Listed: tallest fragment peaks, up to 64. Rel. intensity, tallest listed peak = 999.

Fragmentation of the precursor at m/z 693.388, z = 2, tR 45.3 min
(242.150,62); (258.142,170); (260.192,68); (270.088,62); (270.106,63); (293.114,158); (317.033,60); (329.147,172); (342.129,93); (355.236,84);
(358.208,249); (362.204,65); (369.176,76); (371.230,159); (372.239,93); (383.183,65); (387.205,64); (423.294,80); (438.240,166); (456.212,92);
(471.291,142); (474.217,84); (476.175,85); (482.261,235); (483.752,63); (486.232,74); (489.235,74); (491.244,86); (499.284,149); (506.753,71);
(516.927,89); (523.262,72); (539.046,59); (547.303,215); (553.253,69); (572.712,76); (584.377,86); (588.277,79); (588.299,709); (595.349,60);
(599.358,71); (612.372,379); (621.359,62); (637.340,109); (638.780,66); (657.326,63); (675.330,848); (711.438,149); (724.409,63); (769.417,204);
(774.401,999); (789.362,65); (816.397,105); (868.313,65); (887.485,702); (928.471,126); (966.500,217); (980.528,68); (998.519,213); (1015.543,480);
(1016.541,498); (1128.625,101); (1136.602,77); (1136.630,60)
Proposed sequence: SGLIQIVSPENTK
Confidence in the match: 0.99
Competing matches: none
Modifications: none; Monoisotopic mass: 1384.7562 Da; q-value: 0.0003; From protein: Protein SAAL1 (SAAL1, Q96ER3); Neutral mass: 1384.761 Da; Termini: one end was not made by the enzyme
Ion assignments:
- 242.15: int IQ
- 258.14: b3+
- 355.24: int LIQ
- 362.20: y3+
- 371.23: b4+
- 471.29: a5+
- 474.22: y4-NH3+
- 482.26: b5-NH3+
- 491.24: y4+
- 499.28: b5+
- 584.38: a6+
- 588.30: y5+
- 595.35: b6-NH3+
- 612.37: b6+
- 621.36: y11++
- 657.33: y6-H2O+
- 675.33: y6+
- 711.44: b7+
- 774.40: y7+
- 887.49: y8+
- 998.52: y9-NH3+
- 1015.54: y9+
- 1016.54: y9+ isotope
- 1128.63: y10+

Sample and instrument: This sample is of Homo sapiens origin. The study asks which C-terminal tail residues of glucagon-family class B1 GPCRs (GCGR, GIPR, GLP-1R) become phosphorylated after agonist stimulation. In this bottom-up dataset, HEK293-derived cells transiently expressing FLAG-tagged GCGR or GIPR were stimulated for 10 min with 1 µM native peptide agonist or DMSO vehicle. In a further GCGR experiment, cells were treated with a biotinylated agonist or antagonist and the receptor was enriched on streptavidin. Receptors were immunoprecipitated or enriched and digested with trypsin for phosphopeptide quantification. Experimental condition: strain: FreeStyle 293-F; material: cells; treatment: vehicle (DMSO); time: 10 min. The protease used was trypsin.